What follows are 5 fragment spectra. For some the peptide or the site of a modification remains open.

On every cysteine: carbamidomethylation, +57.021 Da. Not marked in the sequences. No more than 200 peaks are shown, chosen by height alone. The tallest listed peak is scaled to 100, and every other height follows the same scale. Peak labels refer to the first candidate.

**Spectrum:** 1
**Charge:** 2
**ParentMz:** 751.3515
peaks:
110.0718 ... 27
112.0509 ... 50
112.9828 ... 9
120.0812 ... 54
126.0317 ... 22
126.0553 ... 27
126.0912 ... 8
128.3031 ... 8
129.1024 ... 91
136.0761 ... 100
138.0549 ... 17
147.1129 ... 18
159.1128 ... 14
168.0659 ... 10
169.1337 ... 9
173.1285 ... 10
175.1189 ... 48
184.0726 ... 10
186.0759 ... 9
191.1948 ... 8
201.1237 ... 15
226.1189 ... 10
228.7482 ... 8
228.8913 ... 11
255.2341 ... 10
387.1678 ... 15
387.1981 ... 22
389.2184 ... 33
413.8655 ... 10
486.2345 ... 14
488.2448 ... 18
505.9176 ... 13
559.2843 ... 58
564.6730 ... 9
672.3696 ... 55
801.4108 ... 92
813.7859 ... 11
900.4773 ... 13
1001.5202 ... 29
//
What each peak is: {"120.0812": "immonium F", "175.1189": "y1", "387.1981": "y3", "488.2448": "y4", "559.2843": "y5", "672.3696": "y6", "801.4108": "y7", "900.4773": "y8", "1001.5202": "y9"}
Top hit: VS(ph)SFTVEIATPDR, probability 55%; VSS(ph)FTVEIATPDR, probability 40%
The fragments leave the site open.

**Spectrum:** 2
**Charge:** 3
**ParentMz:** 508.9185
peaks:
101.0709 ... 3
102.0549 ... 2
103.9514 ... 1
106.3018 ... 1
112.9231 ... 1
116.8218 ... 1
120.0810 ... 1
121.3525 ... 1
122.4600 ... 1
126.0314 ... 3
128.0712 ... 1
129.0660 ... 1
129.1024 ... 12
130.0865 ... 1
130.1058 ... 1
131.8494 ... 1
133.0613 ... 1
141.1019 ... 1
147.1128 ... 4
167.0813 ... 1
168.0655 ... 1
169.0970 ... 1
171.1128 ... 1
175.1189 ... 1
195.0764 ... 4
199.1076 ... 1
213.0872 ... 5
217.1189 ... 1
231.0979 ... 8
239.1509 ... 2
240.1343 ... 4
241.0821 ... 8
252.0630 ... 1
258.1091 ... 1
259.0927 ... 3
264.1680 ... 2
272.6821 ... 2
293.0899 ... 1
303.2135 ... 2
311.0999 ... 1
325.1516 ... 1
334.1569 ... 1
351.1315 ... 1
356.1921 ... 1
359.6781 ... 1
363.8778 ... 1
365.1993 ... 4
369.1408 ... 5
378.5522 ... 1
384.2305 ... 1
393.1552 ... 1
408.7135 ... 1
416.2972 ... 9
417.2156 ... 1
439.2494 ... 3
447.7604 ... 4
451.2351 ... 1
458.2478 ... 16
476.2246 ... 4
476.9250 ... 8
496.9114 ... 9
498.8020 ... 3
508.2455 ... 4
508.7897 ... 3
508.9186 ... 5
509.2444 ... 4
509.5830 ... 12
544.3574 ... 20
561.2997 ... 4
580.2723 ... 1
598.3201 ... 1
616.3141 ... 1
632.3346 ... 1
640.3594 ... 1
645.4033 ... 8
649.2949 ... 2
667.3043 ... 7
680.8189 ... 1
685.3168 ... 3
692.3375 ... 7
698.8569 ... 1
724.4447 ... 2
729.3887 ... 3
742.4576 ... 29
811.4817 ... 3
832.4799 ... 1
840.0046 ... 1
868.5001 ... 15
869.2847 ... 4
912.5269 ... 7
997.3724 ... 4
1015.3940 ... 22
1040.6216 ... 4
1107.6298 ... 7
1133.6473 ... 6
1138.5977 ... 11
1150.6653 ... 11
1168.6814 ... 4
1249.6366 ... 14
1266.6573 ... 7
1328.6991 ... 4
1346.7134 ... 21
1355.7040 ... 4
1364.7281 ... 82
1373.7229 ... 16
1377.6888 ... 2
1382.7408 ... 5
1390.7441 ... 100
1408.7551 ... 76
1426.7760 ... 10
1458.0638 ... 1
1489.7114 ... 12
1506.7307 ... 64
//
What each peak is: {"101.0709": "immonium Q", "102.0549": "a1", "129.1024": "y1-H2O", "130.0865": "y1-NH3", "130.1058": "y1-H2O 13C", "147.1128": "y1", "231.0979": "a2", "241.0821": "b2-H2O", "259.0927": "b2", "264.1680": "y4-NH3²⁺", "272.6821": "y4²⁺", "303.2135": "y2", "369.1408": "b3-H2O", "416.2972": "y3", "508.9186": "precursor³⁺", "544.3574": "y4", "645.4033": "y5", "680.8189": "b11-H2O²⁺", "685.3168": "b6-H3PO4", "724.4447": "y6-H2O", "742.4576": "y6", "811.4817": "y7-H3PO4", "912.5269": "y8-H3PO4", "1040.6216": "y9-H3PO4", "1138.5977": "y9", "1168.6814": "y10-H3PO4", "1249.6366": "y10-NH3", "1266.6573": "y10", "1377.6888": "y11-H2O"}
Top hit: EEQKTS(ph)PTQLRK, probability 90%; EEQKT(ph)SPTQLRK, probability 10%
The fragments leave the site open.
Calculated mass: 1523.7345 Da
Share of listed intensity explained: 23%
Taxon: Exaiptasia diaphana

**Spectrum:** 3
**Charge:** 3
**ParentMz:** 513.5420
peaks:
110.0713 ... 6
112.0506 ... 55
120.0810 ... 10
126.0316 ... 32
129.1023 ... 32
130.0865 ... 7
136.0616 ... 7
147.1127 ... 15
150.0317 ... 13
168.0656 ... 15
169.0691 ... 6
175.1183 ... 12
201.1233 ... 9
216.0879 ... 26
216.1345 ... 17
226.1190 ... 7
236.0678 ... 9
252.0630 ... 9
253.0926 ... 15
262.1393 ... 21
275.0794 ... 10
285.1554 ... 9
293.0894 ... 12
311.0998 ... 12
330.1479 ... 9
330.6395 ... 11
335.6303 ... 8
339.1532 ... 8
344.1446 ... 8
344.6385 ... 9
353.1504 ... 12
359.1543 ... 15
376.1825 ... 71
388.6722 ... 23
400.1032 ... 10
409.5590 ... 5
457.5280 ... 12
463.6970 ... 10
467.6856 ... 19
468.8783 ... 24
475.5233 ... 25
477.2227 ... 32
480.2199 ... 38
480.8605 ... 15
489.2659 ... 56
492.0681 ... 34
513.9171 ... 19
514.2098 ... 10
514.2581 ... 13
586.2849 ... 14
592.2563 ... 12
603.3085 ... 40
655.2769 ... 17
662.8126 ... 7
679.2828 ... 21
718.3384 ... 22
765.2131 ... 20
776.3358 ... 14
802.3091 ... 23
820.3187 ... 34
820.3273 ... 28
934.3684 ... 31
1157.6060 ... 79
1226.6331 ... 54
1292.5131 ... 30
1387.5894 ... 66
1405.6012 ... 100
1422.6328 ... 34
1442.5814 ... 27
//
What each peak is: {"110.0713": "immonium H", "129.1023": "y1-H2O", "130.0865": "y1-NH3", "147.1127": "y1", "201.1233": "a2", "262.1393": "y2", "359.1543": "y3-NH3", "376.1825": "y3", "480.2199": "b4", "489.2659": "y4", "586.2849": "y5-NH3", "603.3085": "y5", "718.3384": "y6"}
Top hit: LDHNSS(ph)SDNLNDK, probability 40%; LDHNS(ph)SSDNLNDK, probability 30%; LDHNSSS(ph)DNLNDK, probability 25%
The fragments leave the site open.

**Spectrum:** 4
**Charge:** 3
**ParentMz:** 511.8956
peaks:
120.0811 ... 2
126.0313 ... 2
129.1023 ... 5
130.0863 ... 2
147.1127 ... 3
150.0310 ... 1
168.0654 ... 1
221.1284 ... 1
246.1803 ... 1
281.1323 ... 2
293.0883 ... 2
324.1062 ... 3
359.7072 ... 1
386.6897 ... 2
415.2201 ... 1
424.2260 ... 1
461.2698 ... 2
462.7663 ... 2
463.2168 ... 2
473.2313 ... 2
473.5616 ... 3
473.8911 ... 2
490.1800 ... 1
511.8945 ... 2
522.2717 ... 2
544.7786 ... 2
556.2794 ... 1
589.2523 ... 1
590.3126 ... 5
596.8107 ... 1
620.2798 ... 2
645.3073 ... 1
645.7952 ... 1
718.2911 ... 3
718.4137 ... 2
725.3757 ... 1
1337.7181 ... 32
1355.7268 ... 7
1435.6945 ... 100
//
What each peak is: {"129.1023": "y1-H2O", "130.0863": "y1-NH3", "147.1127": "y1", "246.1803": "y2", "324.1062": "b2", "359.7072": "y6²⁺", "415.2201": "y7-H2O²⁺", "424.2260": "y7²⁺", "461.2698": "y4", "490.1800": "b4-H3PO4", "511.8945": "precursor³⁺", "589.2523": "b5-H3PO4", "590.3126": "y5", "718.2911": "b6-H3PO4", "718.4137": "y6"}
Top hit: RS(ph)PS(ph)VEKESQVK, probability 90%
Calculated mass: 1532.6637 Da
Share of listed intensity explained: 16%

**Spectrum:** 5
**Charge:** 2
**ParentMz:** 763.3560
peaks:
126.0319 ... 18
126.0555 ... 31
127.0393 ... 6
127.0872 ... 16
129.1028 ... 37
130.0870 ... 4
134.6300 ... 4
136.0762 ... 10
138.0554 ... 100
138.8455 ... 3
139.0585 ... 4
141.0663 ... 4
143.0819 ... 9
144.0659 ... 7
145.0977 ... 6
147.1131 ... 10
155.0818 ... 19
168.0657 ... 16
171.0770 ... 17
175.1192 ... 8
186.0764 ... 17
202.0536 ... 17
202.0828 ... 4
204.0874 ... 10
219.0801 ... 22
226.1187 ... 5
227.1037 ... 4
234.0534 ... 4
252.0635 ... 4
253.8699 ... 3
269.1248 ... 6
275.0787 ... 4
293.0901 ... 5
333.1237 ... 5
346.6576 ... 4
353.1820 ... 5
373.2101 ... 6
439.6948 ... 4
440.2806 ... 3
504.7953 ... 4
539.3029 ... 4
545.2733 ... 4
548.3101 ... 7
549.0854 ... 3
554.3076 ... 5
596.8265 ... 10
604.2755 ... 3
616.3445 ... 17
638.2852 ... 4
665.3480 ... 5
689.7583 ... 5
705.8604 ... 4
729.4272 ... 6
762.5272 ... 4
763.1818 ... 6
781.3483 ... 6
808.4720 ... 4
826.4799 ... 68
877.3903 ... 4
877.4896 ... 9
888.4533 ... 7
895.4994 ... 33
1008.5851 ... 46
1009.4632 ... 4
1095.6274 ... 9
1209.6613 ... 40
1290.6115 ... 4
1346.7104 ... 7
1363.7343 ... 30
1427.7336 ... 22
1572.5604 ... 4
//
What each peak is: {"129.1028": "y1-H2O", "130.0870": "y1-NH3", "147.1131": "y1", "155.0818": "b2-CH4SO", "219.0801": "b2", "269.1248": "b3-CH4SO", "333.1237": "b3", "373.2101": "y3", "504.7953": "y9-H3PO4²⁺", "545.2733": "y9-NH3²⁺", "548.3101": "y10-H3PO4²⁺", "616.3445": "y5", "729.4272": "y6", "808.4720": "y7-H2O", "826.4799": "y7", "895.4994": "y8-H3PO4", "1008.5851": "y9-H3PO4", "1095.6274": "y10-H3PO4", "1209.6613": "y11-H3PO4", "1290.6115": "y11-NH3"}
Top hit: AM(ox)NSLS(ph)PLSRPEK, probability 99%
Calculated mass: 1524.7007 Da
Share of listed intensity explained: 41%
Taxon: Exaiptasia diaphana

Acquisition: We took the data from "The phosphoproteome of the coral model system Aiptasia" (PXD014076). Source organism: Exaiptasia diaphana. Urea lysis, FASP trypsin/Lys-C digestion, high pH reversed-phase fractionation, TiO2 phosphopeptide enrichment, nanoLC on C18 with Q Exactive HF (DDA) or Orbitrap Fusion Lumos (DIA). Sample details: material: whole anemones; extract: TiO2 phosphopeptide enrichment after high pH fractionation. The proteins underwent trypsin digestion. Multiply charged fragments may be listed at their singly charged m/z, since the data were charge-deconvoluted.